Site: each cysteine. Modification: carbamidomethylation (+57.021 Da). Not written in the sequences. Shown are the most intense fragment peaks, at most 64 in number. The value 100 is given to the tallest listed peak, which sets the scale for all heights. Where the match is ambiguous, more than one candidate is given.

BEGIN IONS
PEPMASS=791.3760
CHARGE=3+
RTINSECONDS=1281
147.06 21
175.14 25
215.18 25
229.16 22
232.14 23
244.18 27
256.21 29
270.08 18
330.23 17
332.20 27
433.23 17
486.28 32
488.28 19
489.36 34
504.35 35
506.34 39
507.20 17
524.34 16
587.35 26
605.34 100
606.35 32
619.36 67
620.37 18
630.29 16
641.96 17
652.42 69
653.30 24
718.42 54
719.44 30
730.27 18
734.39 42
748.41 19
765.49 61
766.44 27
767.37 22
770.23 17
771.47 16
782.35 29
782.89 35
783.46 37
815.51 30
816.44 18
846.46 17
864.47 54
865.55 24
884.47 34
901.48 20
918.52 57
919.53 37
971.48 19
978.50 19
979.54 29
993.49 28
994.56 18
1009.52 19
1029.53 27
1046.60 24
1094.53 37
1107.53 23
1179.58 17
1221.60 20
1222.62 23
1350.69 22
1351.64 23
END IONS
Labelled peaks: 147.06 [y1], 332.20 [y3], 433.23 [y4], 504.35 [y5], 619.36 [y6], 718.42 [y7], 918.52 [y9], 1046.60 [y10], 884.47 [y16 2+], 506.34 [b4], 605.34 [b5], 815.51 [b7], 978.50 [b8], 1179.58 [b10], 486.28 [y5-H2O], 901.48 [y9-NH3], 1029.53 [y10-NH3], 488.28 [b4-H2O], 587.35 [b5-H2O], 783.46 [b13-H2O 2+], 507.20 [b4 iso1], 606.35 [b5 iso1], 620.37 [y6 iso1], 719.44 [y7 iso1], 816.44 [b7 iso1], 919.53 [y9 iso1]
Best candidate: FDDKVPIYNSM[Oxidation]QEAVDATNAK, 0.99
Formula: C102H158N26O37S
Calculated monoisotopic mass: 2371.1002 Da
Precursor mass error: +2.5 ppm
Intensity explained: 46%
Cleavages seen: 13 of 20
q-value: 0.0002
Neutral mass: 2371.106 Da
Order taken from the database: F1-K4, P6-I7, N9-S10, E13-A14, N19-A20

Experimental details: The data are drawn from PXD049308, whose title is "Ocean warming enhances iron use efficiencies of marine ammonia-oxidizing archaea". Organism(s): Nitrosopumilus maritimus SCM1. The proteins were cleaved with trypsin. Data acquired on Orbitrap Fusion. The fragment scans are low resolution (about ±0.5 m/z).